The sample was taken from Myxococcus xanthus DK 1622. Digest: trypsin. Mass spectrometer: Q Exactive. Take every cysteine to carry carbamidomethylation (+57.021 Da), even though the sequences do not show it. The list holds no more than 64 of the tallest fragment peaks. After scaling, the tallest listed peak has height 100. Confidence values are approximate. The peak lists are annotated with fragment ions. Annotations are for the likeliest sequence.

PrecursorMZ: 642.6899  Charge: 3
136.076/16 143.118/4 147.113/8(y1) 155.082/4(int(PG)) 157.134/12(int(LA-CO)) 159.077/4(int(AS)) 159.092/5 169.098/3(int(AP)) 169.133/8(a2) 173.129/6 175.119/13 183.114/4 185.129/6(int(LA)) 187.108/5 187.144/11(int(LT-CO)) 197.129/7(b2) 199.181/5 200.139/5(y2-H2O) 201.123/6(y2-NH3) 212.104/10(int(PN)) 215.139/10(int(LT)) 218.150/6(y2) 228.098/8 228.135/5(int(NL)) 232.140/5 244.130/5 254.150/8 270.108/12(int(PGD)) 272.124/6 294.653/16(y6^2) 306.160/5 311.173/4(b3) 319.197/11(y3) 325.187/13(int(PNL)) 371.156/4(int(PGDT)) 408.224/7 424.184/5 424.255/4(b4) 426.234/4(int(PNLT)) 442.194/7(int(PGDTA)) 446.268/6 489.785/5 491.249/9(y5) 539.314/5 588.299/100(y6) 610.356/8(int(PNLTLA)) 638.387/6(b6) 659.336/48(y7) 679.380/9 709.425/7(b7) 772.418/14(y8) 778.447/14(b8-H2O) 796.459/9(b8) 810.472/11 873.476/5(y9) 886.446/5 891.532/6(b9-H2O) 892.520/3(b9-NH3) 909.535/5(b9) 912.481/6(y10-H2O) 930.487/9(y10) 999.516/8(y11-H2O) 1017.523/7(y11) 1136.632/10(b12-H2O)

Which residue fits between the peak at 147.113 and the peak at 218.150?
That is a gap of 71.037, so it matches alanine (A) (residue mass 71.037).

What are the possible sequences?
* VPNLTLASLSGTLAPGDTAK (99%)